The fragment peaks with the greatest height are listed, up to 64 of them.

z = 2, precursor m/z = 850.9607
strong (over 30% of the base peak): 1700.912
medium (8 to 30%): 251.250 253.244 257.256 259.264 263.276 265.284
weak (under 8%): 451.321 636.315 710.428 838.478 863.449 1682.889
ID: [TMTpro]-ESDLNGAQMK[TMTpro]
Probability: 90%
Also possible: -
Chemical formula: C59[13C]14H123N15[15N]4O24S
Calculated mass: 1699.9060 Da
Precursor error: +0.5 ppm
Bonds covered: 4 of 9
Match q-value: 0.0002
Fragment matches: 451.321 = y1, 636.315 = b3, 710.428 = y3, 838.478 = y5, 863.449 = b5, 1700.912 = precursor

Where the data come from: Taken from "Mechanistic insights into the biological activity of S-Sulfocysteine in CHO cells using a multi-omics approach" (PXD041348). This one is from Cricetulus griseus. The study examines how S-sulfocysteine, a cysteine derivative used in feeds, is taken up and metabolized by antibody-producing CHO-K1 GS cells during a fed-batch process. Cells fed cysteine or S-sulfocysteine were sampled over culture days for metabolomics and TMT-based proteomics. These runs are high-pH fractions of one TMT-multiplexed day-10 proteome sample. Recorded for this sample: run type: fraction series; strain: CHO-K1 GS; material: cells; extract: tryptic peptides, high pH reversed-phase fraction; fraction: fraction 2. The protease here was trypsin. Instrument: timsTOF Pro.